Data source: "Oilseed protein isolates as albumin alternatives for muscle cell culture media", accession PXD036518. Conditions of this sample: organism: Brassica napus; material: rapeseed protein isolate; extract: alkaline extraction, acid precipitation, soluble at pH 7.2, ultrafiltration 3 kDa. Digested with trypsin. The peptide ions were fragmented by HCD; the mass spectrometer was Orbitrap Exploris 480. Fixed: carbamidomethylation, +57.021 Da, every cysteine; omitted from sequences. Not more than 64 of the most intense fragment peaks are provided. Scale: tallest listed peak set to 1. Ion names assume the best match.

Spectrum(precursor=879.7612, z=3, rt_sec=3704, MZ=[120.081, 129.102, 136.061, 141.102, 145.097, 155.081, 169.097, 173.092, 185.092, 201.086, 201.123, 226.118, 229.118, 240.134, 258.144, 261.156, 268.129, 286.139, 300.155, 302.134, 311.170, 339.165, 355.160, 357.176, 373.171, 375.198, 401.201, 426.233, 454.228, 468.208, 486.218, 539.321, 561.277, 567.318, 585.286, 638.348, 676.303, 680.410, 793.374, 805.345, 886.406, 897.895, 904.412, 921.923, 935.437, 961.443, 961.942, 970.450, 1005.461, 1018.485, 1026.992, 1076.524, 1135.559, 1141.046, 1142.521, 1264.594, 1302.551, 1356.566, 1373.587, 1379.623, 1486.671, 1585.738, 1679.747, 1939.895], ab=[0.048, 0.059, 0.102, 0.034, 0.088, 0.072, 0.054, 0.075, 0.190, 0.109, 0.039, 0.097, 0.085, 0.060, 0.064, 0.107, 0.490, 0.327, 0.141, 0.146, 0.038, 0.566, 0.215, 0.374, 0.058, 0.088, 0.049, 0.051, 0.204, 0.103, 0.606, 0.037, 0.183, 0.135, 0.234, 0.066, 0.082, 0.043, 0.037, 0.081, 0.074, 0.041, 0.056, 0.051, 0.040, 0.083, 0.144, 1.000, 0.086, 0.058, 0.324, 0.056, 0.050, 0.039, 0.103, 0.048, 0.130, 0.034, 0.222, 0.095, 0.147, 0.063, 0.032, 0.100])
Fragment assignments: y2 +NK (261.156), y3 +N (375.198), y4 +W (561.277), y5 +D (676.303), y6 +E (805.345), y7 +V (904.412), y8 +T (1005.461), y9 +H (1142.521), y10 +C (1302.551), y11 +A (1373.587), y12 +I (1486.671), y13 +V (1585.738), y13++ (793.374), y15++ +GE (886.406), y16++ +A (921.923), y17 +P (1939.895), y17++ (970.450), y18++ +I (1026.992), y19++ +V (1076.524), y20++ +E (1141.046), b2 +(ac)-AA (185.092), b3 +T (286.139), b4 +A (357.176), b5 +E (486.218), b6 +V (585.286), y1-H2O (129.102), y11-NH3 (1356.566), y17-H2O++ (961.443), y17-NH3++ (961.942), y18-NH3++ (1018.485), b3-H2O (268.129), b4-H2O (339.165), b5-H2O (468.208), a3 (258.144), PA-CO internal (141.102), AT-CO internal (145.097), AT-H2O internal (155.081), PA internal (169.097), AT internal (173.092), AE internal (201.086), TV internal (201.123), PAG internal (226.118), EV internal (229.118), AEV internal (300.155), TAE internal (302.134), PAGE internal (355.160), ATAE internal (373.171), TAEV internal (401.201), PAGEV internal (454.228)
Candidate: (ac)-AATAEVIPAGEVIACHTVEDWNNK
Estimated confidence: secure
Modified residues: acetylation on the N-terminus; Molecular formula: C114H177N31O39S; Cleavages seen: 20 of 23; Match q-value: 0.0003